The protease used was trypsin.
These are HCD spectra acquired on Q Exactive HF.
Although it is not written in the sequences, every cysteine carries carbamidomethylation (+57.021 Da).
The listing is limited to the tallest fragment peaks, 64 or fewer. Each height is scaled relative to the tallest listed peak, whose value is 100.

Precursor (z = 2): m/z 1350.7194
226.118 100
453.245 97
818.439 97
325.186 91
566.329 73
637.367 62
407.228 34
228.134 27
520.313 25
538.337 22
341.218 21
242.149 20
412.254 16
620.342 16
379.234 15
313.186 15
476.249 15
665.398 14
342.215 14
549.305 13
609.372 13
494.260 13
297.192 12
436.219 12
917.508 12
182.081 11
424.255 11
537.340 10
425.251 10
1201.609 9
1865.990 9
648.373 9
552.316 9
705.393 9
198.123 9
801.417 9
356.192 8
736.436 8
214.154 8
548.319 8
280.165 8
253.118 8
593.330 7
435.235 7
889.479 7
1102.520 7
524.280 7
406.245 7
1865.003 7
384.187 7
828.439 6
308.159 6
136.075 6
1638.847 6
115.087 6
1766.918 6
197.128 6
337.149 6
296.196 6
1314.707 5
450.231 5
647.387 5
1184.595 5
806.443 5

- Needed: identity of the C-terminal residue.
  The residue is tyrosine (Y).

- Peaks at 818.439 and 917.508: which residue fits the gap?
  The interval measures 99.069 and matches valine (V), residue mass 99.068.

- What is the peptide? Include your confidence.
  QPVVLQGTTGGYLNNLQVPQVQLAY
P(correct): 99%

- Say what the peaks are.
  m/z 182.081: y1
m/z 253.118: y2
m/z 494.260: y4
m/z 593.330: y5
m/z 818.439: y7
m/z 917.508: y8
m/z 226.118: b2
m/z 325.186: b3
m/z 424.255: b4
m/z 537.340: b5
m/z 665.398: b6
m/z 1201.609: b12
m/z 1314.707: b13
m/z 476.249: y4-H2O
m/z 801.417: y7-NH3
m/z 308.159: b3-NH3
m/z 406.245: b4-H2O
m/z 407.228: b4-NH3
m/z 520.313: b5-NH3
m/z 647.387: b6-H2O
m/z 648.373: b6-NH3
m/z 705.393: b7-NH3
m/z 806.443: b8-NH3
m/z 1184.595: b12-NH3
m/z 1638.847: b16-NH3
m/z 1766.918: b17-NH3
m/z 1865.003: b18-H2O
m/z 198.123: a2
m/z 297.192: a3
m/z 197.128: PV internal
m/z 214.154: LQ-CO internal
m/z 228.134: LN internal
m/z 242.149: LQ internal
m/z 296.196: PVV internal
m/z 313.186: QLA internal
m/z 341.218: VLQ internal
m/z 356.192: NLQ internal
m/z 412.254: VQLA internal
m/z 453.245: QVPQ internal
m/z 566.329: PQVQL internal
m/z 637.367: PQVQLA internal
m/z 136.075: Y immonium

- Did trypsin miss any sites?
  No missed cleavages.